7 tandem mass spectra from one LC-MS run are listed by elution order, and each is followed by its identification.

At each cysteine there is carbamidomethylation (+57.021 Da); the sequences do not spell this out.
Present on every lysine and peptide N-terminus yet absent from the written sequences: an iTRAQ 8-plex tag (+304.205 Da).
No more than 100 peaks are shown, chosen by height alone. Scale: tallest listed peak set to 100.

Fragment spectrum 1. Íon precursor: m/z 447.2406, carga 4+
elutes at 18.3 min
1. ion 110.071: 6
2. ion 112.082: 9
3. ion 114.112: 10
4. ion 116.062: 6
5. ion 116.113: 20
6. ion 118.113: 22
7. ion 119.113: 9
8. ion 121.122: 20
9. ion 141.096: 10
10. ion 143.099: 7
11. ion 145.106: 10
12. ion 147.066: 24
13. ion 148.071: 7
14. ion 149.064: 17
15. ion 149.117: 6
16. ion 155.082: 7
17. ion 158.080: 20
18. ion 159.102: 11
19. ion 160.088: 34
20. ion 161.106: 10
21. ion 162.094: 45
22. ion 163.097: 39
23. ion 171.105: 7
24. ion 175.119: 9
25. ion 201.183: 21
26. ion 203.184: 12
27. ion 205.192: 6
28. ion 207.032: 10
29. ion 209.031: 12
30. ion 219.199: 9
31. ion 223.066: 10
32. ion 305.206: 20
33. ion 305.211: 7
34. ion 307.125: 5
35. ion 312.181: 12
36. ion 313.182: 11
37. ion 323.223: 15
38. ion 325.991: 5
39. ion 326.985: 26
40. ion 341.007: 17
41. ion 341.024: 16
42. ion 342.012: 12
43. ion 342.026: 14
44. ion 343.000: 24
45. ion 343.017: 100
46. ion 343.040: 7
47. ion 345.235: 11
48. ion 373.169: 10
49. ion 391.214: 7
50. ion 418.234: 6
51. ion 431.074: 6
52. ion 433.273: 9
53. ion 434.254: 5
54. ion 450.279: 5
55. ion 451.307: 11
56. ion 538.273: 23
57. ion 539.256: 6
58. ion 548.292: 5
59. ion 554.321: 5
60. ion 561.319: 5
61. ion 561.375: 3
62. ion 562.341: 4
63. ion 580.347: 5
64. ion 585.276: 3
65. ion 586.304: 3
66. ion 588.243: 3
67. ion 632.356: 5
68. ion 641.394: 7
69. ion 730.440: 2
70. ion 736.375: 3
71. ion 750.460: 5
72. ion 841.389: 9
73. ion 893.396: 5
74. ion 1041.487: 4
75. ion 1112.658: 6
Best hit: QQALTVSTDPEHR - 0.90
Peak assignments: 175.119 -> y1, 312.181 -> y2, 538.273 -> y4, 841.389 -> y7, 1041.487 -> y9, 433.273 -> b1, 561.319 -> b2, 632.356 -> b3, 110.071 -> H immonium, 305.211 -> tag ion, 114.112 -> reporter, 116.113 -> reporter, 118.113 -> reporter, 119.113 -> reporter, 121.122 -> reporter

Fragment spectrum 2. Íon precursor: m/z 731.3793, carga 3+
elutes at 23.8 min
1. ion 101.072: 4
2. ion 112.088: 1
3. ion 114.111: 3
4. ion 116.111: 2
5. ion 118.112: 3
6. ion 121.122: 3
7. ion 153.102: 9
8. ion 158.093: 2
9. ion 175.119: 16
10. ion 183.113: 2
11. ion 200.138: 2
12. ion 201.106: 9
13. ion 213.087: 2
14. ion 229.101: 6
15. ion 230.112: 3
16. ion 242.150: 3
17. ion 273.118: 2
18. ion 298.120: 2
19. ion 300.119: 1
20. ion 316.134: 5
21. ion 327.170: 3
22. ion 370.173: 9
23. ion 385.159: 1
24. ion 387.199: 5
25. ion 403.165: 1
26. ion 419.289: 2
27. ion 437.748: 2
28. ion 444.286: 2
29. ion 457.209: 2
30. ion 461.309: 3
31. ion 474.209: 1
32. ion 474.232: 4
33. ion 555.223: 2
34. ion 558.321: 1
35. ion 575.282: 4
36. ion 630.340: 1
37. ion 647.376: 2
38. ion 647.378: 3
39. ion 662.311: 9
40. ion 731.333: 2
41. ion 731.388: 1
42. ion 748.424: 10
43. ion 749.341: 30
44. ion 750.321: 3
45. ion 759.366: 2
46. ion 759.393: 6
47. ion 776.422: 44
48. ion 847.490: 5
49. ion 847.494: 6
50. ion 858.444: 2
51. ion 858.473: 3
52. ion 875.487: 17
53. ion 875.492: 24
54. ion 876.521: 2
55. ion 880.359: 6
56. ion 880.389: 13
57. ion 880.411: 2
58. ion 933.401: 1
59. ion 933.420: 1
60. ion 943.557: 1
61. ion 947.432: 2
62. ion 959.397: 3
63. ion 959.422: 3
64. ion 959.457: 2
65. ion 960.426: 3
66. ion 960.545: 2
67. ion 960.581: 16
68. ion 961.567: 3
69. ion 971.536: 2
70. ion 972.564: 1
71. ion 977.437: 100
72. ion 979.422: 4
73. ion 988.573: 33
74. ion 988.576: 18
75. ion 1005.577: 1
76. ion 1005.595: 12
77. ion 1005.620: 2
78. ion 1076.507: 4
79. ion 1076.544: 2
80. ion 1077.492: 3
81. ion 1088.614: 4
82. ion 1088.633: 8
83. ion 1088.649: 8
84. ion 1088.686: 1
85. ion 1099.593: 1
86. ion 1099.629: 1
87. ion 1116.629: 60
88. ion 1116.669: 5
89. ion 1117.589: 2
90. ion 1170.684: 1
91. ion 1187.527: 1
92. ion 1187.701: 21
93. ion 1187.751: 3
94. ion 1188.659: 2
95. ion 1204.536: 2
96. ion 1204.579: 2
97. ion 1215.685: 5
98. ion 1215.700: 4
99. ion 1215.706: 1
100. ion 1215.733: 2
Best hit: RGEEVLQVPMSSTSPDR - 0.99
Peak assignments: 175.119 -> y1, 387.199 -> y3, 474.232 -> y4, 575.282 -> y5, 662.311 -> y6, 749.341 -> y7, 880.389 -> y8, 977.437 -> y9, 1076.507 -> y10, 461.309 -> b1, 647.378 -> b3, 776.422 -> b4, 875.487 -> b5, 988.573 -> b6, 1116.629 -> b7, 1215.700 -> b8, 158.093 -> y1-NH3, 273.118 -> y2-NH3, 370.173 -> y3-NH3, 457.209 -> y4-NH3, 959.422 -> y9-H2O, 1187.527 -> y11-NH3, 759.393 -> b4-NH3, 748.424 -> a4, 847.494 -> a5, 960.581 -> a6, 1088.633 -> a7, 1187.701 -> a8, 201.106 -> internal PM-CO, 213.087 -> internal PD, 229.101 -> internal PM, 242.150 -> internal LQ, 298.120 -> internal PMS-H2O, 300.119 -> internal SPD, 316.134 -> internal PMS, 403.165 -> internal PMSS, 101.072 -> Q immonium, 112.088 -> R-NH3 immonium, 114.111 -> reporter, 116.111 -> reporter, 118.112 -> reporter, 121.122 -> reporter, 960.426 -> y9-H2O isotope

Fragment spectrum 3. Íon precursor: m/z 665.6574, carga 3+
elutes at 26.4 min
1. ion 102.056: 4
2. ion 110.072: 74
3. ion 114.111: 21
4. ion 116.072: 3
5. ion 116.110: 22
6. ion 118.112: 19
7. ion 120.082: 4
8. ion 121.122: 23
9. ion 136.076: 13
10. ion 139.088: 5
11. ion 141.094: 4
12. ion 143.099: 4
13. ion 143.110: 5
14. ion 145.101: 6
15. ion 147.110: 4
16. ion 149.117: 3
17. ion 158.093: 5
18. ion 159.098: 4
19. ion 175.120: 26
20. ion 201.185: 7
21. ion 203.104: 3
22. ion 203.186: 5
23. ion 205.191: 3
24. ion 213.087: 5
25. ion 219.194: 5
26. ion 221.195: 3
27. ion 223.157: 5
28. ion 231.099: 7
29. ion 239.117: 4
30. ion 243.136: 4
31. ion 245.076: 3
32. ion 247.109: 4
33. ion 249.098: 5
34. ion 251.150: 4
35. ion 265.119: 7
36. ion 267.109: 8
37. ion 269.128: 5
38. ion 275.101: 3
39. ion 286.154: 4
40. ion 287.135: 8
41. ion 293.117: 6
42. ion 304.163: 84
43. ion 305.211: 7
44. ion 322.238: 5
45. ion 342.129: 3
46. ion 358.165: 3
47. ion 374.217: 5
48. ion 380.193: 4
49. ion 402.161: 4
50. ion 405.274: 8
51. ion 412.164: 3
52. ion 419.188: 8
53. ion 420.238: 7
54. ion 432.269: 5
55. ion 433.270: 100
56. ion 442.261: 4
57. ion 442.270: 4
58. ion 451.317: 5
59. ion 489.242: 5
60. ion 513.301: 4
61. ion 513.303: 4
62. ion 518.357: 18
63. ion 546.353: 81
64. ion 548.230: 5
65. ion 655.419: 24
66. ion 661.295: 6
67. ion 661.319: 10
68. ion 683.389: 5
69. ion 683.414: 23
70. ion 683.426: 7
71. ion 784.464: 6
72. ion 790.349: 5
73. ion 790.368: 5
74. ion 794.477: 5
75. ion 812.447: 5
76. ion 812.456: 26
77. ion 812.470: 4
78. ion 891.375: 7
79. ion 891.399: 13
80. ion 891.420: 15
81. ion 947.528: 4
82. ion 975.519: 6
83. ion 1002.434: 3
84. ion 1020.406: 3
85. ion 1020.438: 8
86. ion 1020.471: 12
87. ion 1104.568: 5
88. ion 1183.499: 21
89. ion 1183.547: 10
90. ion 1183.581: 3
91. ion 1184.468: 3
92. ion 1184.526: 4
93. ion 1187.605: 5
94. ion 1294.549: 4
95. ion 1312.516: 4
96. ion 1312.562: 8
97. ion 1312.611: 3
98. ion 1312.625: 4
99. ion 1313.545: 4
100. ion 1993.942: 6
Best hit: QLHEYETELEDER - 0.99
Peak assignments: 175.120 -> y1, 304.163 -> y2, 419.188 -> y3, 548.230 -> y4, 661.319 -> y5, 790.349 -> y6, 891.399 -> y7, 1020.438 -> y8, 1183.499 -> y9, 1312.562 -> y10, 433.270 -> b1, 546.353 -> b2, 683.414 -> b3, 812.456 -> b4, 975.519 -> b5, 1104.568 -> b6, 158.093 -> y1-NH3, 286.154 -> y2-H2O, 287.135 -> y2-NH3, 402.161 -> y3-NH3, 1002.434 -> y8-H2O, 1294.549 -> y10-H2O, 1187.605 -> b7-H2O, 405.274 -> a1, 518.357 -> a2, 655.419 -> a3, 784.464 -> a4, 947.528 -> a5, 203.104 -> internal ET-CO, 213.087 -> internal ET-H2O, 223.157 -> internal LH-CO, 231.099 -> internal ET, 245.076 -> internal ED, 249.098 -> internal HE-H2O, 251.150 -> internal LH, 267.109 -> internal HE, 380.193 -> internal LHE, 102.056 -> E immonium, 110.072 -> H immonium, 136.076 -> Y immonium, 305.211 -> tag ion, 114.111 -> reporter, 116.110 -> reporter, 118.112 -> reporter, 121.122 -> reporter

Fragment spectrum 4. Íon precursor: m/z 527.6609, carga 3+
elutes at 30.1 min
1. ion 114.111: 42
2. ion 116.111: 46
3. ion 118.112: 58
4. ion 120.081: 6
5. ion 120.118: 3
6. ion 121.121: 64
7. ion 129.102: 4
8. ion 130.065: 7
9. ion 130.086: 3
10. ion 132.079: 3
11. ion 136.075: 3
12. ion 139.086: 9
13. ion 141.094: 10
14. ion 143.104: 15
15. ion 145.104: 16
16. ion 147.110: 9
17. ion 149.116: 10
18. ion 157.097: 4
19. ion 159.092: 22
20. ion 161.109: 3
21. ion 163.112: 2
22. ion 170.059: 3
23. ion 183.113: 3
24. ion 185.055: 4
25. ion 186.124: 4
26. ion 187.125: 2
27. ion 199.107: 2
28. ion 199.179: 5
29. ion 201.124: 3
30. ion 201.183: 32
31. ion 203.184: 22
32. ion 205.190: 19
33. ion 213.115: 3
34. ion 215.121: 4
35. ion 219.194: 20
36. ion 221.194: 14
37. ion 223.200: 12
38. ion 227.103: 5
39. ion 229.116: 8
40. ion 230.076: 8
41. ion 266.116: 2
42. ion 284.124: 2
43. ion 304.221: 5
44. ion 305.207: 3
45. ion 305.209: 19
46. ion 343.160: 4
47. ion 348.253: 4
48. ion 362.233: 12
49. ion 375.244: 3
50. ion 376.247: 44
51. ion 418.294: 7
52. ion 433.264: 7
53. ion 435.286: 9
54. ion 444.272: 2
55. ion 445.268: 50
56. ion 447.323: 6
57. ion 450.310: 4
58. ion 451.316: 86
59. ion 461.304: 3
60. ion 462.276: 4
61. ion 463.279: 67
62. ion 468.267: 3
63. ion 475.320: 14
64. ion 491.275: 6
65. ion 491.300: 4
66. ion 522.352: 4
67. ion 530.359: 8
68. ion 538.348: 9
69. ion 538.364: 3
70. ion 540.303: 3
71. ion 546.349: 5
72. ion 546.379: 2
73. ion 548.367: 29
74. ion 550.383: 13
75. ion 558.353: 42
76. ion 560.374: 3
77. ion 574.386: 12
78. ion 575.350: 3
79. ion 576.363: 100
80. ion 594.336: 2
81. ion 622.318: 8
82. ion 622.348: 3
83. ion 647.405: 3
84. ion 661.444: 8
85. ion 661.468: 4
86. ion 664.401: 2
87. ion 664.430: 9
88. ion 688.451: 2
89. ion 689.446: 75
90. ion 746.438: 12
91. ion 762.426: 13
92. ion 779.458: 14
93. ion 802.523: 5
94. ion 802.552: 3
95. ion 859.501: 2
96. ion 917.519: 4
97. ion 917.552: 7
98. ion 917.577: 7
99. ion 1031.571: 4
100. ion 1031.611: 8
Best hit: ASLLIDNVK - 0.99
Peak assignments: 451.316 -> y1, 550.383 -> y2, 664.430 -> y3, 779.458 -> y4, 376.247 -> b1, 463.279 -> b2, 576.363 -> b3, 689.446 -> b4, 802.523 -> b5, 917.552 -> b6, 1031.611 -> b7, 647.405 -> y3-NH3, 762.426 -> y4-NH3, 445.268 -> b2-H2O, 558.353 -> b3-H2O, 348.253 -> a1, 435.286 -> a2, 548.367 -> a3, 183.113 -> internal SL-H2O, 201.124 -> internal SL, 229.116 -> internal ID, 230.076 -> internal DN, 343.160 -> internal IDN, 305.209 -> tag ion, 114.111 -> reporter, 116.111 -> reporter, 118.112 -> reporter, 120.118 -> reporter, 121.121 -> reporter

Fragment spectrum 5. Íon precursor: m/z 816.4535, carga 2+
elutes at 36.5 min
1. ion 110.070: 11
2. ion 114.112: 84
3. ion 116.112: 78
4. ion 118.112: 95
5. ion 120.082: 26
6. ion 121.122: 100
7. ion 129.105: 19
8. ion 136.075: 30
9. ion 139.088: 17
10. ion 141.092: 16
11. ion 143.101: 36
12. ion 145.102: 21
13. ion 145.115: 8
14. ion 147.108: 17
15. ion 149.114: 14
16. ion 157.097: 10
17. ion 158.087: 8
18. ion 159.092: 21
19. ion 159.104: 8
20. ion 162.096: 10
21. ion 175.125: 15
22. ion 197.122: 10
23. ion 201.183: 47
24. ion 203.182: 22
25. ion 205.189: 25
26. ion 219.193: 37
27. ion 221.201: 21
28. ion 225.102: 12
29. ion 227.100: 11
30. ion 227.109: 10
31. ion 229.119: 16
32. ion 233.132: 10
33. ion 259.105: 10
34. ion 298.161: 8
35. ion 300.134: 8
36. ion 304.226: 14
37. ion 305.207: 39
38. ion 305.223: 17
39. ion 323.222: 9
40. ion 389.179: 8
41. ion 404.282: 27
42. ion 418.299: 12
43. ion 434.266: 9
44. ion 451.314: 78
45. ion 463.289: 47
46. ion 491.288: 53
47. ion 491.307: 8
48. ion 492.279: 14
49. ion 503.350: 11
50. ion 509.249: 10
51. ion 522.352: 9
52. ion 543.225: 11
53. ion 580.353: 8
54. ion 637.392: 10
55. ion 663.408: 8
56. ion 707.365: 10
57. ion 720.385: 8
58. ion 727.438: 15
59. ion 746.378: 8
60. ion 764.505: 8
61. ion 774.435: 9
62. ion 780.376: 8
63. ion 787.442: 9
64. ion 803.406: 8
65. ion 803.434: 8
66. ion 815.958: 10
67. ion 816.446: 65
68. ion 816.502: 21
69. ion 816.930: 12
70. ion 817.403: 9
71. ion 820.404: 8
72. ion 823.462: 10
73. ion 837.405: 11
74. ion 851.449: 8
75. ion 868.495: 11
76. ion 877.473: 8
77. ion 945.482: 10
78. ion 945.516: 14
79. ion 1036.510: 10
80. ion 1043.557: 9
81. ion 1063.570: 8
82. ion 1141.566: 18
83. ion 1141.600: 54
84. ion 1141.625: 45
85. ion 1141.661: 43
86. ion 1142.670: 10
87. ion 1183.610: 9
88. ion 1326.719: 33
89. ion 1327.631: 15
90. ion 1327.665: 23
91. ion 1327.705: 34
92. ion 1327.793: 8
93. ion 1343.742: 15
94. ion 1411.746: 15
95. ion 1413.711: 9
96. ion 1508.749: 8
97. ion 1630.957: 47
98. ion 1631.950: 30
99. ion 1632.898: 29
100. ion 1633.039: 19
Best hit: WPVSMFEK - 0.98
Peak assignments: 451.314 -> y1, 580.353 -> y2, 727.438 -> y3, 945.516 -> y5, 1141.625 -> y7, 491.288 -> b1, 774.435 -> b4, 463.289 -> a1, 816.446 -> parent++, 159.092 -> W immonium, 114.112 -> reporter, 116.112 -> reporter, 118.112 -> reporter, 121.122 -> reporter

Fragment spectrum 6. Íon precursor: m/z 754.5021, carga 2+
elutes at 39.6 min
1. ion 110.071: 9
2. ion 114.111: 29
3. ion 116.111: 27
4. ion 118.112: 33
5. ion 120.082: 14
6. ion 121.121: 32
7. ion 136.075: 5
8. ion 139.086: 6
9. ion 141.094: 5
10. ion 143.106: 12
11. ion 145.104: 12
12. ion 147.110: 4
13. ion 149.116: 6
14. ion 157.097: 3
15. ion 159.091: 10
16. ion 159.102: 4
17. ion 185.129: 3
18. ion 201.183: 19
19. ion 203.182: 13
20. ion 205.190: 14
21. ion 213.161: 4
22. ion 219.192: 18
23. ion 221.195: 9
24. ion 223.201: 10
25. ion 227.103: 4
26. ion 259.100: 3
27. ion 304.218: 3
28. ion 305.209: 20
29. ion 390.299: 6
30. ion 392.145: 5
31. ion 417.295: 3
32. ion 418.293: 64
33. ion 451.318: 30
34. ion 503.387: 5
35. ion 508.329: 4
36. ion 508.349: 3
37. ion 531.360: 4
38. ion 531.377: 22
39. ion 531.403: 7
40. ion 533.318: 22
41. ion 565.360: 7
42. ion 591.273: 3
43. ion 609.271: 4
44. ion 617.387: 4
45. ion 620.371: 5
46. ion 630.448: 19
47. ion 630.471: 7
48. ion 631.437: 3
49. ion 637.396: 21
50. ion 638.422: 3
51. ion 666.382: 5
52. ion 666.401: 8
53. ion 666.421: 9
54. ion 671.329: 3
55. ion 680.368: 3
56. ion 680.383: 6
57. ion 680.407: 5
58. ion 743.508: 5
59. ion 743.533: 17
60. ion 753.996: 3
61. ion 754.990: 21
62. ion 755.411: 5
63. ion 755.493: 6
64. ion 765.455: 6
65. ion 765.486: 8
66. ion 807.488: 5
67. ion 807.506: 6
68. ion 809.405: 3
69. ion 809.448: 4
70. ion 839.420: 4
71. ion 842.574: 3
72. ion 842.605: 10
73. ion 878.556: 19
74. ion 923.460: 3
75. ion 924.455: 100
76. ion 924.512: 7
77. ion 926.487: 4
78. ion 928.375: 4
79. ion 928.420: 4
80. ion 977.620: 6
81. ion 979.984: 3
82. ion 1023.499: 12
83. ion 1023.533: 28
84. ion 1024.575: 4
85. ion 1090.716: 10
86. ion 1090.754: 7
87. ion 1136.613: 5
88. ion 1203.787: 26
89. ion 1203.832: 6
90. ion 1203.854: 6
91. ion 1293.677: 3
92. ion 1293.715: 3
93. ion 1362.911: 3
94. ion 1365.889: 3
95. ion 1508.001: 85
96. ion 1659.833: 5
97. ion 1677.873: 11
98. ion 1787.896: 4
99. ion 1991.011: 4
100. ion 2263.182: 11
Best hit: LLVLVTGGK - 0.99
Peak assignments: 451.318 -> y1, 508.349 -> y2, 565.360 -> y3, 666.401 -> y4, 765.486 -> y5, 878.556 -> y6, 977.620 -> y7, 1090.716 -> y8, 418.293 -> b1, 531.377 -> b2, 630.448 -> b3, 743.533 -> b4, 842.605 -> b5, 390.299 -> a1, 503.387 -> a2, 1508.001 -> parent, 114.111 -> reporter, 116.111 -> reporter, 118.112 -> reporter, 121.121 -> reporter
Likely also present: IDFEDVIAEPEGTHSFDGIWK (4+, m/z 754.14): 637.396 -> y2, 807.506 -> y4, 924.455 -> b5, 1023.533 -> b6, 1136.613 -> b7, 1991.011 -> y15

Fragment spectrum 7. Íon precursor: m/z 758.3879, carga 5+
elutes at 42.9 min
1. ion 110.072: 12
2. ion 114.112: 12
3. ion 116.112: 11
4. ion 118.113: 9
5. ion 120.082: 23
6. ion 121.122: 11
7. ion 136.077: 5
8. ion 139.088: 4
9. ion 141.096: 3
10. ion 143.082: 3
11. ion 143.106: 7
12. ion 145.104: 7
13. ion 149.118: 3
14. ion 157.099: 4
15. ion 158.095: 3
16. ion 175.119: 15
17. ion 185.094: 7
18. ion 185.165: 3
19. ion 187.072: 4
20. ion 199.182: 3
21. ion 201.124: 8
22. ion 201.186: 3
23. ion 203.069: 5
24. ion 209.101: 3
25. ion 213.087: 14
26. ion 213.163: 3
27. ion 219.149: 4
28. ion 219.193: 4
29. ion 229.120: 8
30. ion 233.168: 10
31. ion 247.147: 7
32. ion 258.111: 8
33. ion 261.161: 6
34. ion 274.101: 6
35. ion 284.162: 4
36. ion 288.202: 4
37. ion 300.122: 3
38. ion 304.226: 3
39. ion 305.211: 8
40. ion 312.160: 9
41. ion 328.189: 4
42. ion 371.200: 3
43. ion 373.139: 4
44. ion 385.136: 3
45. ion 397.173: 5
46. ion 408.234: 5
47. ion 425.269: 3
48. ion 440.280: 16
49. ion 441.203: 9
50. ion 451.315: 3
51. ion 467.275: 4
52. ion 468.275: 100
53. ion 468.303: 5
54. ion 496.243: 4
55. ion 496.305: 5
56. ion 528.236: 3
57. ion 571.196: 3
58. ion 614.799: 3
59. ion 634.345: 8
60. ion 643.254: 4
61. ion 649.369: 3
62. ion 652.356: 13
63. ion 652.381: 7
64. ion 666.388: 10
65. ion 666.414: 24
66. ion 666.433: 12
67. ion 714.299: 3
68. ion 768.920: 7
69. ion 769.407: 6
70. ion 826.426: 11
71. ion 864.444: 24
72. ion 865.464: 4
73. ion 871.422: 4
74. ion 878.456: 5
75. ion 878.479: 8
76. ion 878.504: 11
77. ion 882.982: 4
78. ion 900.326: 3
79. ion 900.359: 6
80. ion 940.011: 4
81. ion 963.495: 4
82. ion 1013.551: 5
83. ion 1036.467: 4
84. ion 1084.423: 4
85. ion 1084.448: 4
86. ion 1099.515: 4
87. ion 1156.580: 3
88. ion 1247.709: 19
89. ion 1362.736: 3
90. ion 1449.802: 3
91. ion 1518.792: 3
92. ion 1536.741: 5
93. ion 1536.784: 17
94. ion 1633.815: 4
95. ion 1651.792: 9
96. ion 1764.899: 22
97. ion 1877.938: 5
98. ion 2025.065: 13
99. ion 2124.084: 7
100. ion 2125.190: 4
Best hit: YPSPDVESDAADIVFLIDSSDNVRPDGIAHIR - 0.99
Peak assignments: 175.119 -> y1, 288.202 -> y2, 425.269 -> y3, 496.305 -> y4, 666.414 -> y6, 878.479 -> y8, 1247.709 -> y11, 1362.736 -> y12, 1536.784 -> y14, 1651.792 -> y15, 826.426 -> y15++, 1764.899 -> y16, 2025.065 -> y18, 2124.084 -> y19, 468.275 -> b1, 652.356 -> b3, 864.444 -> b5, 963.495 -> b6, 158.095 -> y1-NH3, 408.234 -> y3-NH3, 649.369 -> y6-NH3, 1518.792 -> y14-H2O, 1633.815 -> y15-H2O, 634.345 -> b3-H2O, 440.280 -> a1, 143.082 -> internal AA, 157.099 -> internal PS-CO, 185.094 -> internal PS, 187.072 -> internal DA, 201.124 -> internal VE-CO, 209.101 -> internal AH, 213.087 -> internal PD, 219.149 -> internal VF-CO, 229.120 -> internal VE, 247.147 -> internal VF, 258.111 -> internal DAA, 261.161 -> internal FL, 274.101 -> internal SDA, 300.122 -> internal SPD, 328.189 -> internal DIV, 397.173 -> internal PSPD, 467.275 -> internal NVRP, 496.243 -> internal PSPDV, 643.254 -> internal PDVESD, 110.072 -> H immonium, 136.077 -> Y immonium, 305.211 -> tag ion, 114.112 -> reporter, 116.112 -> reporter, 118.113 -> reporter, 121.122 -> reporter

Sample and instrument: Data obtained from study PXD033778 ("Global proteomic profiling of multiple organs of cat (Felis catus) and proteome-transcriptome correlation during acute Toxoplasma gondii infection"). Sample source (organism): Felis catus. Recorded for this sample: time: 7 days post-infection. Digestion protease: trypsin. MS instrument: TripleTOF 5600.